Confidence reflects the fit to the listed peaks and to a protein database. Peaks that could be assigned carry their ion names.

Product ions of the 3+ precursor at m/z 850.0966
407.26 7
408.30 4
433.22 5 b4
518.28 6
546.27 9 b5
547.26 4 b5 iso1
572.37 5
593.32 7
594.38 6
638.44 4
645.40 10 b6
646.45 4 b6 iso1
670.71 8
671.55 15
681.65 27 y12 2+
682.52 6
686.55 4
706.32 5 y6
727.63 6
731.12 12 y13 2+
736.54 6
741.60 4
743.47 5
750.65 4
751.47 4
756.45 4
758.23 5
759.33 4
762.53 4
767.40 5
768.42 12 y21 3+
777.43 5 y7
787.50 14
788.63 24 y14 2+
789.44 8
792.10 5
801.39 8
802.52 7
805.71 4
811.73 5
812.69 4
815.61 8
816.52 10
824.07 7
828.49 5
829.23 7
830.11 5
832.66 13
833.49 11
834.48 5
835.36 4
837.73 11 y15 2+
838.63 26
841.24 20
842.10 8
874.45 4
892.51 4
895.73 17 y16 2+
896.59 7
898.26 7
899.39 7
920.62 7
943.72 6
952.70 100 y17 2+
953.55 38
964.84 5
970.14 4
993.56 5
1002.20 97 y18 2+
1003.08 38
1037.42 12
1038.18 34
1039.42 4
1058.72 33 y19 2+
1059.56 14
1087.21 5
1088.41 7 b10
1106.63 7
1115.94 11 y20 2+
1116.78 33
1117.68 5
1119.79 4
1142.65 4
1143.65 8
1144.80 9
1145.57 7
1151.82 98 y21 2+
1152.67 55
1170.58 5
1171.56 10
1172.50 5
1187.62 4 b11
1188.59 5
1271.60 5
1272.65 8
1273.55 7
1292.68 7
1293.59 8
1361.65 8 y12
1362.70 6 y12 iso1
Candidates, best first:
* FVADLVNDVDVPM[+15.9949]IINATAHYSK 0.99
Mods: oxidation on M13; Theoretical neutral mass: 2547.2679 Da; Backbone bonds with an ion: 12 of 22; Order not fixed by the main ion series: F1-V2, P12-N16, T18-K23

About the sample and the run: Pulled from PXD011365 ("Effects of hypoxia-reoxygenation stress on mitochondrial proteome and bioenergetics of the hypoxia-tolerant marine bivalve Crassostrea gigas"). The analysed material came from Magallana gigas. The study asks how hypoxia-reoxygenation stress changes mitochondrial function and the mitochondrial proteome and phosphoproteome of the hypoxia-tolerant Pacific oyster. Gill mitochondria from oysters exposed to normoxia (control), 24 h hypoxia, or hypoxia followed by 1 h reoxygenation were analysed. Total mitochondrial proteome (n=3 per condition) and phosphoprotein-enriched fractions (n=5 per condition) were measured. Sample conditions: material: gill mitochondria; extract: phosphoprotein-enriched mitochondrial proteins. Digestion enzyme: trypsin. Fragment m/z values are accurate only to about 0.5.